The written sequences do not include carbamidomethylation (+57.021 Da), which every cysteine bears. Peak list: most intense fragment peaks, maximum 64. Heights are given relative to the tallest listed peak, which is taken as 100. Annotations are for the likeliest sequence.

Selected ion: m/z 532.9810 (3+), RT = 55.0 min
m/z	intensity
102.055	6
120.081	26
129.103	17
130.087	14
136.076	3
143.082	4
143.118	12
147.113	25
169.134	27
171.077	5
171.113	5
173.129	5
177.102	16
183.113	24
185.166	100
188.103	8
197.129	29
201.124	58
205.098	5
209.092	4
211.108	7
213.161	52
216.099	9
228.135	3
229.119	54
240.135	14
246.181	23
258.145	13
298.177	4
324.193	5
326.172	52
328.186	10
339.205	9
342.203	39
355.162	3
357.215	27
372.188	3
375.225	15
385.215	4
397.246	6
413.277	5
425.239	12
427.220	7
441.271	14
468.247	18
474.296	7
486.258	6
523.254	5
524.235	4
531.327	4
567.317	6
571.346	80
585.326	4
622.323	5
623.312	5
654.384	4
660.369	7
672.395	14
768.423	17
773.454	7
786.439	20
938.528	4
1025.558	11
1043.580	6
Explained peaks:
- y1, 147.113
- y2, 246.181
- y3, 375.225
- y4, 474.296
- y5, 571.346
- y6, 672.395
- y7, 786.439
- y10, 1043.580
- b2, 213.161
- b3, 342.203
- b4, 441.271
- y1-18, 129.103
- y1-17, 130.087
- y3-18, 357.215
- y6-18, 654.384
- y6-17^2+, 328.186
- y7-18, 768.423
- y7-17^2+, 385.215
- y9-18, 938.528
- y10-18, 1025.558
- b3-18, 324.193
- a2, 185.166
- a4, 413.277
- internal GI-28, 143.118
- internal PV-28, 169.134
- internal GI, 171.113
- internal IS-28, 173.129
- internal IS-18, 183.113
- internal NT-28, 188.103
- internal PV, 197.129
- internal IS, 201.124
- internal VE-18, 211.108
- internal NT, 216.099
- internal IN, 228.135
- internal VE, 229.119
- internal ISG-18, 240.135
- internal ISG, 258.145
- internal TPV, 298.177
- internal PVE, 326.172
- internal SGIN, 372.188
- internal PVEV, 425.239
- internal TPVE, 427.220
- E immonium, 102.055
Best candidate: LVEVISGINTPVEVK, probability 0.99
Modified residues: none
Chemical formula: C72H125N17O23
Calculated monoisotopic mass: 1595.9134 Da
Mass error: +4.8 ppm
Explained intensity: 85%
Bonds covered: 11 of 14
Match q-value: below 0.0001
Neutral mass: 1595.921 Da

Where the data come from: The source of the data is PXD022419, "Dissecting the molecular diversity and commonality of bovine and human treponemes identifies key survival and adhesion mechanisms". Experimental condition: material: cell pellet. enzyme=trypsin. Measured on Q Exactive.